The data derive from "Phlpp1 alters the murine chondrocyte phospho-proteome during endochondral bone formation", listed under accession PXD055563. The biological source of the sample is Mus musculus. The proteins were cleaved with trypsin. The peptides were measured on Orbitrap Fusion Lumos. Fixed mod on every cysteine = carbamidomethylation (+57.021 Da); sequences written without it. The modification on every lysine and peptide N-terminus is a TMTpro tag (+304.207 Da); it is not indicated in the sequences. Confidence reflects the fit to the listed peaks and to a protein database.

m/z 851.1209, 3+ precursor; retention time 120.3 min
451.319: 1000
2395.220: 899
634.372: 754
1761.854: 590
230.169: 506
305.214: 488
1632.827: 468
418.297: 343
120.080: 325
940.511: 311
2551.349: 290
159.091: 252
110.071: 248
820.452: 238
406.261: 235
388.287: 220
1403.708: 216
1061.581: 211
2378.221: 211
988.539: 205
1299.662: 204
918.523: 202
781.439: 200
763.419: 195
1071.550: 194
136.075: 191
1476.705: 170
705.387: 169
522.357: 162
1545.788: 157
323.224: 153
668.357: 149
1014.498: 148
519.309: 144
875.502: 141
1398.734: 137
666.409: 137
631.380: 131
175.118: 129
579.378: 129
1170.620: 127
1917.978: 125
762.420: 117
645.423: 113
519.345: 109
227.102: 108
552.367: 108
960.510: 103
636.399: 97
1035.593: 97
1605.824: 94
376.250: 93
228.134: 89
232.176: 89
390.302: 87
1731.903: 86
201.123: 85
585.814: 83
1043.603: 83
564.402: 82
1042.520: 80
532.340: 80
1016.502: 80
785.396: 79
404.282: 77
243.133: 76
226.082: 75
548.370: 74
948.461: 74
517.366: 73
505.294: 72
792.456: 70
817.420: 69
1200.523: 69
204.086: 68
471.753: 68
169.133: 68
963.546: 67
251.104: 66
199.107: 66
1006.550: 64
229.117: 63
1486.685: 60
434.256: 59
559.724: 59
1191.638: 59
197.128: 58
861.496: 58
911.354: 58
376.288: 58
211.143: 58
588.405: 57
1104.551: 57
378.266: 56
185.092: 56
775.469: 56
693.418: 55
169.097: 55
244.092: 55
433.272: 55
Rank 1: unidentified
Neutral mass: 2550.341 Da